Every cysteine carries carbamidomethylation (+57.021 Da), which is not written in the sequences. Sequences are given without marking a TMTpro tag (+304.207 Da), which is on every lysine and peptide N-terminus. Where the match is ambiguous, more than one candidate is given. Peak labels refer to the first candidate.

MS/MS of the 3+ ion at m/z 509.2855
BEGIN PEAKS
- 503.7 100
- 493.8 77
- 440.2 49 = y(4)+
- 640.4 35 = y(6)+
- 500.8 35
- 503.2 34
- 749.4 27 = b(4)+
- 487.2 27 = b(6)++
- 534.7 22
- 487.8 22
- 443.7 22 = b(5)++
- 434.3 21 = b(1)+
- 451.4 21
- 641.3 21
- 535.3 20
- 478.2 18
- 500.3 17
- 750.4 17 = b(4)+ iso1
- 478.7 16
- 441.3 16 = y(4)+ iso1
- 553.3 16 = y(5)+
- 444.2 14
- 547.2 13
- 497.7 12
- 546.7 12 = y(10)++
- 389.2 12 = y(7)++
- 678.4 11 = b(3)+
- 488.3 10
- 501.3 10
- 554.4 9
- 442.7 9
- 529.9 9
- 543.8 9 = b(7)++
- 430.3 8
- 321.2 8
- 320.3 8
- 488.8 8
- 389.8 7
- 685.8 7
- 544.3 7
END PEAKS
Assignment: EPFAHSLPPAR
Estimated confidence: 0.99
Modified residues: only the fixed ones
Error: -1.8 ppm
Intensity explained: 34%
Bond coverage: 6 of 10
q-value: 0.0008
Protein's organism: Homo sapiens
Observed mass: 1524.835 Da
Order not shown by the fragments: P2-F3, P8-R11

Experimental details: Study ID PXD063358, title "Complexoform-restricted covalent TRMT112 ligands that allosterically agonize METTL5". The biological source of the sample is Homo sapiens. Recorded for this sample: strain: Ramos; material: cells; extract: streptavidin enrichment of probe-labelled proteins (protein-directed ABPP); method: TMT multiplex, MS3, Orbitrap; multiplexed conditions: DMSO or competitors FWG-1A, FWG-1B, FWG-2A, FWG-2B (50 µM, 3 h) followed by alkyne probes FWG-3A, FWG-3B, FWG-4A, FWG-4B (10 µM, 1 h); fraction: 07. The proteins had been digested by trypsin. Fragmentation: CID. MS2 resolution: low (0.5 m/z tolerance).